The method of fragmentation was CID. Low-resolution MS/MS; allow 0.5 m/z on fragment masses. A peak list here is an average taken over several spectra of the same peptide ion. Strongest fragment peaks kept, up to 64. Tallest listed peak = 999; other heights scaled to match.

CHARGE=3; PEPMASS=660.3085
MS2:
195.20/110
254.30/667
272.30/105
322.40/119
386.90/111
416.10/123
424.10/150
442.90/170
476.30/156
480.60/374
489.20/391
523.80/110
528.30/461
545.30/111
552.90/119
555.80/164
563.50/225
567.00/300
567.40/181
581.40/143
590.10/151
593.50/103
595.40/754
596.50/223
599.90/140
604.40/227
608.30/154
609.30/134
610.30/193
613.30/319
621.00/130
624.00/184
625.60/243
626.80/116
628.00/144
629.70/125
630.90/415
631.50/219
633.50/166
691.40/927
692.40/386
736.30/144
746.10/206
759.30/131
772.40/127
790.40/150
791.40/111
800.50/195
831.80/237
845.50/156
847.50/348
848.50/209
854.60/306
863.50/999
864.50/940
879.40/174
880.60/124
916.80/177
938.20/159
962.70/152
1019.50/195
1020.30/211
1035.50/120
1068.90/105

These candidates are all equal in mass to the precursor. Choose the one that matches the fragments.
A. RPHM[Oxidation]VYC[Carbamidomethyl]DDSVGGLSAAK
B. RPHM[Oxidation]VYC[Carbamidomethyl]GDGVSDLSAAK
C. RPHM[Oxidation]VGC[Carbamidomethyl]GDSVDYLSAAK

Which one? B, RPHM[Oxidation]VYC[Carbamidomethyl]GDGVSDLSAAK.

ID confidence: 0.99
Matched peaks: b(2) at 254.30; y(5) at 489.20; b(9) 2+ at 567.00; b(10) 2+ at 595.40; y(6) at 604.40; y(7) at 691.40; y(7) 13C at 692.40; b(13) 2+ at 746.10; a(6) or y(8)-H2O at 772.40; y(8) at 790.40; b(6) at 800.50; y(9) at 847.50; y(9) 13C at 848.50; y(16) 2+ at 863.50; y(11) at 1019.50